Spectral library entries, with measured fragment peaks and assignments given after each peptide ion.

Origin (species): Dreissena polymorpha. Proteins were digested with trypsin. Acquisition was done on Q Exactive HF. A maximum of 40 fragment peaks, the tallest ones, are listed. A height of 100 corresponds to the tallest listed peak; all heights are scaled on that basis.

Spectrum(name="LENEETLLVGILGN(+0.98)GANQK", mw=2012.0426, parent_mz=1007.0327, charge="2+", MZ=[215.14, 243.13, 244.09, 355.12, 357.18, 372.19, 373.14, 389.22, 456.17, 460.25, 486.22, 517.27, 569.26, 570.25, 615.27, 632.30, 672.29, 681.27, 683.32, 689.32, 698.29, 699.28, 716.31, 784.39, 785.38, 794.36, 802.40, 811.38, 812.37, 829.39, 915.49, 942.48, 955.49, 972.51, 1071.58, 1184.66, 1297.75, 1398.79, 1469.80, 1470.79], rel=[12.2, 12.1, 21.7, 7.5, 10.4, 9.1, 19.5, 16.8, 9.0, 8.5, 10.8, 62.4, 8.8, 9.0, 12.0, 33.8, 10.1, 11.4, 7.7, 64.9, 12.1, 9.6, 11.3, 9.3, 9.5, 8.6, 49.6, 13.0, 14.7, 12.2, 15.6, 7.6, 8.3, 100.0, 48.6, 34.5, 12.8, 13.0, 15.6, 19.3], label=["a2+", "b2+", "EN internal", "", "b3+", "y3-NH3+", "ENE internal", "y3+", "", "y4+", "b4+", "y5+", "", "", "b5+", "y6+", "", "", "", "y7+", "b6-H2O+", "b6-NH3+", "b6+", "", "y8-NH3+", "", "y8+", "b7-H2O+", "b7-NH3+", "b7+", "y9+", "b8+", "y10-NH3+", "y10+", "y11+", "y12+", "y13+", "y14+", "", ""])
Estimated confidence: high, 99%

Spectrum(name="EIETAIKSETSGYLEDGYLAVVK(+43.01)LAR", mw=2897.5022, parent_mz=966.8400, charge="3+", MZ=[215.14, 243.13, 246.16, 302.10, 343.21, 359.24, 508.24, 526.25, 530.34, 544.26, 574.20, 586.41, 629.41, 657.35, 685.47, 701.32, 728.48, 753.34, 756.51, 782.49, 799.51, 866.43, 869.60, 895.57, 905.41, 912.60, 976.44, 1075.67, 1089.67, 1132.69, 1167.53, 1204.72, 1228.59, 1246.62, 1247.71, 1280.63, 1333.75, 1359.72, 1376.76, 1409.68], rel=[35.9, 23.5, 24.0, 11.7, 14.3, 19.7, 13.0, 25.2, 28.1, 20.3, 10.7, 13.6, 41.1, 13.2, 16.1, 13.0, 53.7, 19.0, 37.8, 14.5, 100.0, 15.6, 26.5, 10.7, 18.0, 66.0, 16.2, 16.2, 15.2, 27.1, 9.4, 19.1, 10.4, 14.9, 29.4, 10.1, 17.4, 10.7, 19.6, 18.9], label=["a2+", "b2+", "y2+", "EDG internal", "", "y3+", "", "b5-H2O+", "y4+", "b5+", "", "", "y5+", "b6+", "", "", "y6+", "", "", "y7-NH3+", "y7+", "", "", "y8-NH3+", "", "y8+", "", "y9+", "", "y10+", "", "", "b12-H2O+", "b12+", "y11+", "", "", "y12-NH3+", "y12+", "b13+"])
Estimated confidence: fairly high, 90%